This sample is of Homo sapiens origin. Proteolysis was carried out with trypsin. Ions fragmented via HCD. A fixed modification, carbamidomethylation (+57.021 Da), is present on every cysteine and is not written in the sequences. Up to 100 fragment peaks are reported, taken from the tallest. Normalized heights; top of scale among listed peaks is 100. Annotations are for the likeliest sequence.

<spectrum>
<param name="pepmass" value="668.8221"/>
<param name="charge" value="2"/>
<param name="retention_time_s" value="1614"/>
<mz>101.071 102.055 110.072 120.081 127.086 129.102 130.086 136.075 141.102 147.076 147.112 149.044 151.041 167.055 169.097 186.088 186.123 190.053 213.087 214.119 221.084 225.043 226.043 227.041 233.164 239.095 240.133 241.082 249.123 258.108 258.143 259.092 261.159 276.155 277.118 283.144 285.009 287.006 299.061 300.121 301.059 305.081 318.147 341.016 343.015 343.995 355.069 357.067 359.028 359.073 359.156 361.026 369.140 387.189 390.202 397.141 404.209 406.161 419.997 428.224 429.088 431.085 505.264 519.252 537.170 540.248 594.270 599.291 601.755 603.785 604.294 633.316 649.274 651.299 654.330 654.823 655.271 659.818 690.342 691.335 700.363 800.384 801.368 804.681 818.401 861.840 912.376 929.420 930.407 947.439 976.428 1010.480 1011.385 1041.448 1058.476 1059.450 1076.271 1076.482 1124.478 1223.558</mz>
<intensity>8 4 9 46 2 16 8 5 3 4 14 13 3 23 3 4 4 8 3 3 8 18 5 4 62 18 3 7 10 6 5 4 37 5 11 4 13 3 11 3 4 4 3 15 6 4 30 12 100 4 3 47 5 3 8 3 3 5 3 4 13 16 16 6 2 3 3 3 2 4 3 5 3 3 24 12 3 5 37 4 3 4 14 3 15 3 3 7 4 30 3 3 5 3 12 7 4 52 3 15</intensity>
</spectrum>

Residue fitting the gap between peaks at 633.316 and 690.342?
The observed gap, 57.026, agrees with the residue mass of glycine (G), 57.021.

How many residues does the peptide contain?
The peptide has 11 residues.

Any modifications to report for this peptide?
No modifications to list.

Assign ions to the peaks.
| m/z | ion |
|---|---|
| 233.164 | a2 |
| 1076.482 | y9 |
| 120.081 | immonium F |
| 690.342 | y6 |
| 261.159 | b2 |
| 947.439 | y8 |
| 505.264 | y4 |
| 129.102 | y1-H2O |
| 818.401 | y7 |
| 1223.558 | y10 |
| 801.368 | y7-NH3 |
| 147.112 | y1 |
| 1058.476 | y9-H2O |
| 277.118 | int(FE) |
| 249.123 | int(FE-CO) |
| 130.086 | y1-NH3 |
| 390.202 | b3 |
| 101.071 | immonium Q |
| 1059.450 | y9-NH3 |
| 241.082 | int(EE-H2O) |
| 929.420 | y8-H2O |
| 258.108 | int(EQ) |
| 519.252 | b4 |
| 406.161 | int(FEE) |
| 258.143 | y2-H2O |
| 633.316 | y5 |
| 659.818 | precursor-H2O++ |
| 276.155 | y2 |
| 930.407 | y8-NH3 |
| 186.088 | int(QG) |
| 800.384 | y7-H2O |
| 102.055 | immonium E |
| 259.092 | int(EE) |
| 404.209 | y3 |
| 387.189 | y3-NH3 |
| 359.156 | int(TQE) |

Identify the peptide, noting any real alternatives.
- IFEEQGQTQEK, 99%

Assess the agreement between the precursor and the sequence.
The theoretical m/z is 668.8226, which gives an error of -0.8 ppm.

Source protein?
Phosphatidylinositol 3-kinase regulatory subunit beta (PIK3R2, O00459), residues 490 to 500.

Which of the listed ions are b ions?
b2, b3 and b4.